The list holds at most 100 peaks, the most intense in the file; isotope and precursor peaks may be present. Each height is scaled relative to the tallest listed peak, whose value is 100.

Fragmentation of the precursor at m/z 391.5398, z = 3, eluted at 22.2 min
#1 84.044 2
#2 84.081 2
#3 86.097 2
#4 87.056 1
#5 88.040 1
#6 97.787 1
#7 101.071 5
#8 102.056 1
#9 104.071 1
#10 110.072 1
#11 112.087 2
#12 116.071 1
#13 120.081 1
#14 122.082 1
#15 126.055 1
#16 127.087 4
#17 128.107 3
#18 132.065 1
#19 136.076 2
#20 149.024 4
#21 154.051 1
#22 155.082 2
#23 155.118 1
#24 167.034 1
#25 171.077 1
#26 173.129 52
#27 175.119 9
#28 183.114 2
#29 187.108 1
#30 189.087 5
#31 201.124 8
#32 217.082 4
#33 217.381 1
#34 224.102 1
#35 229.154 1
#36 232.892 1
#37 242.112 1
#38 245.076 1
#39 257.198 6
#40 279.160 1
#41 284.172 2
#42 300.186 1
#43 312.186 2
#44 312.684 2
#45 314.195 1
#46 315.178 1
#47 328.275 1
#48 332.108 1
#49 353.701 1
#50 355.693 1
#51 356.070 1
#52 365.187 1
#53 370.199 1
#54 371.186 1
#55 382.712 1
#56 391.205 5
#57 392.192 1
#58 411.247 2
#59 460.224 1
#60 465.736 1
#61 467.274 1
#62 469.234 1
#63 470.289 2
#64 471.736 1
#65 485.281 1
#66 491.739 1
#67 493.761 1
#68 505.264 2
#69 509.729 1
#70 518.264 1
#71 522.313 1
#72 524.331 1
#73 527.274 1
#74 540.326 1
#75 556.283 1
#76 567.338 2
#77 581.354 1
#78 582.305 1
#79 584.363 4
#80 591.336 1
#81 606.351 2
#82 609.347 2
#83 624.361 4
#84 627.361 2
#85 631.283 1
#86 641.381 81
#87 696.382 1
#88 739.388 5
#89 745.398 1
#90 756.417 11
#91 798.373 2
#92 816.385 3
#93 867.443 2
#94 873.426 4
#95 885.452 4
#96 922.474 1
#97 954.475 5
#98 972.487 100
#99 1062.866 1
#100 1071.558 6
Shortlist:
1. TVSEDGPGVRR: 0.99
Mods: none; Error: +2.6 ppm; Cleavages seen: 7 of 10; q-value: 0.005; Organism: Homo sapiens; Observed mass: 1171.598 Da; Residues whose order the peaks leave open: P7-R10
Fragment ions: [(84.044, "imm. E-H2O"), (88.040, "imm. D"), (102.056, "imm. E"), (112.087, "imm. R-NH3"), (127.087, "int(GP-CO)"), (155.082, "int(GP)"), (173.129, "a2"), (175.119, "y1"), (183.114, "b2-H2O"), (187.108, "int(VS)"), (189.087, "int(SE-CO)"), (201.124, "b2"), (217.082, "int(SE)"), (245.076, "int(ED)"), (284.172, "y5-NH3²⁺"), (312.684, "y6-NH3²⁺"), (314.195, "y2-NH3"), (332.108, "int(SED)"), (370.199, "y7-NH3²⁺"), (470.289, "y4-NH3"), (527.274, "y10-H2O²⁺"), (567.338, "y5-NH3"), (584.363, "y5"), (624.361, "y6-NH3"), (641.381, "y6"), (739.388, "y7-NH3"), (756.417, "y7"), (867.443, "y8-H2O"), (885.452, "y8"), (954.475, "y9-H2O"), (972.487, "y9"), (1071.558, "y10")]

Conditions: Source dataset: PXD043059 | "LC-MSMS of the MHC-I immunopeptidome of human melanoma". Sample from Homo sapiens. The sample: extract: MHC class I immunoprecipitated peptides. No protease was used to prepare these peptides. Spectra from orbitrap.